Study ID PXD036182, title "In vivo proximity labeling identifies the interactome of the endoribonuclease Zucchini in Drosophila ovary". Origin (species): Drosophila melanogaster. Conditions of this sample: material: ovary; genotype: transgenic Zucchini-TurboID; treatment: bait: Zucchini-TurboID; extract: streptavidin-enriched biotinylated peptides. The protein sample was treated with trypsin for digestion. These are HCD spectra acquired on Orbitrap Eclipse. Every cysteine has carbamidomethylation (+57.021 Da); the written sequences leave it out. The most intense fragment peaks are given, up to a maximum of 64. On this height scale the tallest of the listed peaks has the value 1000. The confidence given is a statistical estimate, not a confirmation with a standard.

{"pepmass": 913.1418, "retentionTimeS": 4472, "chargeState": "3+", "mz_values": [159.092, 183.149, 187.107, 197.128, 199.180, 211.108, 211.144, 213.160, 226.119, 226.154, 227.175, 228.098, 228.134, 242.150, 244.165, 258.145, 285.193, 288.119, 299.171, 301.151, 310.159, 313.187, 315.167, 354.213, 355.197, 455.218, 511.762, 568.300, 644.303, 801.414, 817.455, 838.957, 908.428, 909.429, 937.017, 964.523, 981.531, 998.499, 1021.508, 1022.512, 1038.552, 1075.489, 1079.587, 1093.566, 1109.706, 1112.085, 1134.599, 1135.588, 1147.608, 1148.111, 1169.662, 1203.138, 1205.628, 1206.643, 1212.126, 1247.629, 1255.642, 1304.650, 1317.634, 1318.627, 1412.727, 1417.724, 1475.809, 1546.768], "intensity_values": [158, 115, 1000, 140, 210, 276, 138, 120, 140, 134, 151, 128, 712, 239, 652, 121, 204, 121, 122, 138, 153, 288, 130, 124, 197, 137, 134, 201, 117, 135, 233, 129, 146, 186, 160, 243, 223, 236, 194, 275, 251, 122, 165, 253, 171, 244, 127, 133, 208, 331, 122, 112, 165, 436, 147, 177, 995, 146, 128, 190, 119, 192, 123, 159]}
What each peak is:
159.092 → imm(W)
199.180 → int II-CO
211.108 → b2-NH3
226.119 → int QP
226.154 → y2-H2O
227.175 → int II
228.134 → b2
242.150 → int QL
244.165 → y2
288.119 → int SEA
315.167 → b3
354.213 → y3-H2O
355.197 → y3-NH3
644.303 → b6-H2O
817.455 → y7
838.957 → y14^2+
964.523 → y8
981.531 → y16^2+
1038.552 → y17^2+
1093.566 → y9
1112.085 → y18^2+
1147.608 → y19^2+
1148.111 → y19^2+ 13C
1206.643 → y10
1212.126 → y20^2+
1247.629 → b21^2+
1255.642 → y21^2+
ID: VQSEAFNWVNRSIIEFGFQLQPK - 0.99
PTMs: none | Monoisotopic mass: 2736.4024 Da | Mass error: +0.4 ppm | Share of listed intensity explained: 52% | Bonds covered: 12 of 22 | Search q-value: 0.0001 | Precursor neutral mass: 2736.404 Da | Order not shown by the fragments: V1-Q2, W8-V9, N10-I13, G17-Q21, P22-K23